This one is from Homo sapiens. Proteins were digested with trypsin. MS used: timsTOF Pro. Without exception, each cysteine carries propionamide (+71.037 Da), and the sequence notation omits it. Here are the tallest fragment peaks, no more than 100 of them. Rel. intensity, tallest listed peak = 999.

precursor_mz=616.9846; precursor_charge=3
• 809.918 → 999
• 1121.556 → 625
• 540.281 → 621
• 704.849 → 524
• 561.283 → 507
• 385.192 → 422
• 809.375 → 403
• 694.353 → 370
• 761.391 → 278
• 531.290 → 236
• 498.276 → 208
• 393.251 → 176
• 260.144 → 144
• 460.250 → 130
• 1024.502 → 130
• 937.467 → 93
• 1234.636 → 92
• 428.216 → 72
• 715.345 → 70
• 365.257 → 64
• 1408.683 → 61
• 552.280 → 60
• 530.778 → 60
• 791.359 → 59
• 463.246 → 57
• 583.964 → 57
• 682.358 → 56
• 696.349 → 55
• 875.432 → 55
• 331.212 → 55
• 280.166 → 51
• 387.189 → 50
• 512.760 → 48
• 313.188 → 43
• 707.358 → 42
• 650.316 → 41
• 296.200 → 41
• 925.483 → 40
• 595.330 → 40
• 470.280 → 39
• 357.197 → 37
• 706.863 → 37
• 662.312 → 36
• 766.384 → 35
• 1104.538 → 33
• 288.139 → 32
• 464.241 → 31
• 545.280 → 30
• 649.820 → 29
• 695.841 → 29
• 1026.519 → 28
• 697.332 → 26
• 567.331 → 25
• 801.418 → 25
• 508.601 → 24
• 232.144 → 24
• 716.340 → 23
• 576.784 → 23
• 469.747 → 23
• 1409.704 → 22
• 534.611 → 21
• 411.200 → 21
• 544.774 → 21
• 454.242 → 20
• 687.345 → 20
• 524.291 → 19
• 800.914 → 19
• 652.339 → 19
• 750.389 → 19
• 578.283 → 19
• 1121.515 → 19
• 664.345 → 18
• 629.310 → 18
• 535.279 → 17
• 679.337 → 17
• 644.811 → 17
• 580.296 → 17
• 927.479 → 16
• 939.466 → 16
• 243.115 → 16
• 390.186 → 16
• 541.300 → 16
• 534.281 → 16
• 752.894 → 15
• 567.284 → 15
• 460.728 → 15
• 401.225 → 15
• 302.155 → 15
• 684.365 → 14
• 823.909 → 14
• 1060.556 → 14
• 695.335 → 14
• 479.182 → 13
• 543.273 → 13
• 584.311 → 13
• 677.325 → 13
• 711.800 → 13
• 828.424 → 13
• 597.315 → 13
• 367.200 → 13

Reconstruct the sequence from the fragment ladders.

The precursor ion (m/z 616.9846, charge 3+) has a neutral mass of 1847.932 Da.

y ladder, read from the C-terminal end, beginning with water plus a proton (19.018):
y2 232.144: +213.126 = a gap that may be G + R, or N + V (this step gives no order)
y3 331.212: +99.068 = V
y4 460.250: +129.038 = E
y5 531.290: +71.040 = A
y6 694.353: +163.063 = Y
y7 809.375: +115.022 = D
y8 937.467: +128.092 = K
y9 1024.502: +87.035 = S
y10 1121.556: +97.054 = P
y11 1234.636: +113.080 = L/I
y12 1408.683: +174.047 = C(+71.04)
Intact peptide (MH+) less the final y ion: 440.26 = a gap that this step does not resolve

Putting the steps together: [440.26 Da]CLPSKDYAEV[213.126 Da]. This is not a full sequence. Read L as L or I.

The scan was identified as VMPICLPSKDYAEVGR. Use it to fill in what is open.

Gap 440.26 -> VMPI (440.246)
Gap 213.126 -> GR (213.123)
Its calculated mass is 1847.927 Da, and the precursor gives 1847.932.

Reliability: almost certain
What each peak is:
  809.918 y14++
  1121.556 y10+
  540.281 y14+++
  704.849 y12++
  561.283 y10++
  385.192 internal PIC
  809.375 y7+
  694.353 y6+
  761.391 y13++
  531.290 y5+
  498.276 internal PICL
  260.144 internal IC-CO
  460.250 y4+
  1024.502 y9+
  937.467 y8+
  1234.636 y11+
  428.216 internal PSKD
  1408.683 y12+
  552.280 y10-H2O++
  791.359 y7-H2O+
  583.964 y15+++
  682.358 internal PICLPS
  875.432 y15++
  331.212 y3+
  512.760 y9++
  313.188 internal PSK
  595.330 internal PICLP
  662.312 internal PSKDYA
  1104.538 y10-NH3+
  288.139 internal IC
  695.841 y12-H2O++
  801.418 y14-H2O++ isotope
  232.144 y2+
  800.914 y14-H2O++
  460.728 y8-NH3++
  695.335 b12++
  677.325 y6-NH3+